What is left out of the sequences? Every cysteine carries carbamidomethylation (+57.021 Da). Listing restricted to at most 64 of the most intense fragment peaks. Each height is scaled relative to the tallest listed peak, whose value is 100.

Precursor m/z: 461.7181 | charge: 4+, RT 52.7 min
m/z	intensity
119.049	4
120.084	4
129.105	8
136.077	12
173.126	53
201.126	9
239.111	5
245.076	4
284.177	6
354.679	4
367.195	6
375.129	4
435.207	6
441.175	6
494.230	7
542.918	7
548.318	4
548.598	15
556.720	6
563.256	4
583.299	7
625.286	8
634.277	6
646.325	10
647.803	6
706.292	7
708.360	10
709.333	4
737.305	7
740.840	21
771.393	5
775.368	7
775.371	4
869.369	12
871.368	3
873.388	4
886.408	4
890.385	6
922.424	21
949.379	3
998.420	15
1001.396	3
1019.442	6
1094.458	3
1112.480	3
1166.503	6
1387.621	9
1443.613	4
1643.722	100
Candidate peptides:
- SIYGEKFEDENFTHK (99%)
Modifications: none; Elemental formula: C83H118N20O28; Monoisotopic mass: 1842.8424 Da; Matched intensity: 58%; Bond coverage: 9 of 14; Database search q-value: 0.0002; From protein: Peptidyl-prolyl cis-trans isomerase (D915_005234, A0A2H1CB55); Residues: 76-90; Organism: Fasciola hepatica; Order not fixed by the main ion series: S1-I2, G4-E5, N11-T13, H14-K15
Peak identities: 136.077: Imm-Y; 173.126: a2; 201.126: b2; 239.111: internal TH; 245.076: internal ED; 284.177: y2; 494.230: y12+++; 646.325: y5; 647.803: y10++; 740.840: y12++; 775.371: y6; 873.388: y7-NH3; 890.385: y7; 922.424: prec++; 1019.442: y8; 1166.503: y9; 1643.722: y13

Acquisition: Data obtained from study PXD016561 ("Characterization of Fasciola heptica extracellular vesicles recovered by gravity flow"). Sample: Fasciola hepatica. Experimental condition: material: extracellular vesicles from excretory-secretory products; time: adult stage, 5 h culture; extract: gravity flow dialysis isolation. Proteins were cut into peptides with trypsin.